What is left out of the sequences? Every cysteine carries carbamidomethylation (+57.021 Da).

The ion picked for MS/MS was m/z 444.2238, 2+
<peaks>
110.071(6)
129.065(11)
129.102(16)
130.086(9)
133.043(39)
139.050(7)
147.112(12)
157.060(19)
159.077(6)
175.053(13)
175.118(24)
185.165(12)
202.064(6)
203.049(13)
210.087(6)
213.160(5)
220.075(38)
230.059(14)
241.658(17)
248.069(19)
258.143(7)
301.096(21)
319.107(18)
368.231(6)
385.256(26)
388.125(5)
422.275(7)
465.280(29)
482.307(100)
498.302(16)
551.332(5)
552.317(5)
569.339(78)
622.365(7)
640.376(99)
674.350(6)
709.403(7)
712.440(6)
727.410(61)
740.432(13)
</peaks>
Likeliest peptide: CSASPPLR - very strong, 99%
Chemical formula: C36H62N12O12S
Backbone bonds with an ion: 6 of 7
Fragment annotation:
mz,ion
133.043,a1
159.077,int(SA)
175.118,y1
220.075,a2
230.059,b2-H2O
241.658,y4^2+
248.069,b2
301.096,b3-H2O
319.107,b3
368.231,y3-NH3
385.256,y3
388.125,b4-H2O
465.280,y4-NH3
482.307,y4
551.332,y5-H2O
552.317,y5-NH3
569.339,y5
622.365,y6-H2O
640.376,y6
709.403,y7-H2O
727.410,y7

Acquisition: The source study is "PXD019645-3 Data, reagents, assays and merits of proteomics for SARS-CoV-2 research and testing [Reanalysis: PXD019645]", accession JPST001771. Experimental condition: material: cells. enzyme=trypsin. The instrument used was Orbitrap Fusion Lumos.